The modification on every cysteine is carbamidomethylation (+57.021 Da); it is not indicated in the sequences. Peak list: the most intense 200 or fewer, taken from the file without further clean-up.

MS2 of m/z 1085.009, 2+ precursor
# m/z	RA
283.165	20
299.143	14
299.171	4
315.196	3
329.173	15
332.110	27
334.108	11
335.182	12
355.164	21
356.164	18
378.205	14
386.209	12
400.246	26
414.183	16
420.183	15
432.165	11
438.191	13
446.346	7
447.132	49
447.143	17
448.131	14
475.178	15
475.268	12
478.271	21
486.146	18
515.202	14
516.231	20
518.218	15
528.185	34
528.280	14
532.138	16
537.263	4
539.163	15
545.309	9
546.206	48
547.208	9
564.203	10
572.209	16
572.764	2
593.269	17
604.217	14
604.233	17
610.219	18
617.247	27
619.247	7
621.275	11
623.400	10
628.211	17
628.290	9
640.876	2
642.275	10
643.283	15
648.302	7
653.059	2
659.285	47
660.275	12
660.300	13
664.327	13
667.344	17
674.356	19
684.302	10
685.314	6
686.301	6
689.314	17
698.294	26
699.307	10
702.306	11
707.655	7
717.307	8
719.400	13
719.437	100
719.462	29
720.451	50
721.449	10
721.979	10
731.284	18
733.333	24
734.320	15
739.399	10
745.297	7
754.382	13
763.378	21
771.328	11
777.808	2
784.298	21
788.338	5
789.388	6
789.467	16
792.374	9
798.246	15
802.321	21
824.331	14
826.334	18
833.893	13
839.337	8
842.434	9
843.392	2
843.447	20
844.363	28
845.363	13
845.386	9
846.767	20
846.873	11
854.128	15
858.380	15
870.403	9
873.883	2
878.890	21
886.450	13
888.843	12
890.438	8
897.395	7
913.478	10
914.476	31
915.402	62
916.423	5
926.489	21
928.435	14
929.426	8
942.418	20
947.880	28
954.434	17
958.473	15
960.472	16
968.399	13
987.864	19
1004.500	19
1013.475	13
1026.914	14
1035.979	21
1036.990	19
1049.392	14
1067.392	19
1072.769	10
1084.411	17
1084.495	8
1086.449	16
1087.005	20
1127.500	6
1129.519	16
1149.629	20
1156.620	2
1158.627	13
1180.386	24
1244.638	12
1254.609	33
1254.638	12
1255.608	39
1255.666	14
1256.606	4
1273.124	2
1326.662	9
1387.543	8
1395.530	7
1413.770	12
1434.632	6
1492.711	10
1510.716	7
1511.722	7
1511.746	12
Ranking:
#1 TDDDVIGQAPAEAS[Phospho]PPPIAPK | 55%
Fragment matches: int(IGQ) at 299.171; y3 at 315.196; b3 at 332.110; b4 at 447.132; b4+i at 448.131; b5-H2O at 528.185; b5 at 546.206; b5+i at 547.208; b6 at 659.285; b7-H2O at 698.294; y7 at 719.437; b8 at 844.363; b8+i at 845.363; y8 at 886.450; b9-H2O at 897.395; b9 at 915.402; y12-H3PO4 at 1156.620; y12 at 1254.609; y12+i at 1255.608; y12+2i at 1256.606; y15-H2O at 1492.711; y15 at 1510.716; y15+i at 1511.722

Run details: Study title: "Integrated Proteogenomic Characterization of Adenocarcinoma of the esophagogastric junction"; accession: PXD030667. In terms of species, the sample is from Homo sapiens. Proteins were proteolysed with trypsin. The data come from autoflex.